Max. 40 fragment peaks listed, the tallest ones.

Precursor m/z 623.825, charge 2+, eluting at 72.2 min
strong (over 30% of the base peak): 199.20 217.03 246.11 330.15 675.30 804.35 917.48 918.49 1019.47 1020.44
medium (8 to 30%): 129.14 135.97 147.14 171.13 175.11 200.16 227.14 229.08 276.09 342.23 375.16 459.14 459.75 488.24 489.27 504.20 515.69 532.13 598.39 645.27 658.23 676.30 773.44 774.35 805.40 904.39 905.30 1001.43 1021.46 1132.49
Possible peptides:
* TDILEWKDAR | 99%
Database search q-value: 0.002; Taxon: Xenopus laevis; Measured neutral mass: 1245.635 Da; Order taken from the database: T1-D2, K7-D8
Peak identities: y1 = 175.11; b2 = 217.03; y2-NH3 = 229.08; y2 = 246.11; b3 = 330.15; y7++ = 459.14; y4 = 489.27; y8++ = 515.69; y5-NH3 = 658.23; y5 = 675.30; y5 M+1 = 676.30; y6 = 804.35; y6 M+1 = 805.40; y7 = 917.48; b8 = 1001.43

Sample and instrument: This sample is of Xenopus laevis origin. Experimental condition: material: egg extract; extract: biotinylated H3.3 N-terminal tail peptide pull-down, streptavidin beads. Proteins were digested with trypsin. Fragment spectra were generated by HCD and measured on Orbitrap Fusion. The fragment scans are low resolution (about ±0.5 m/z).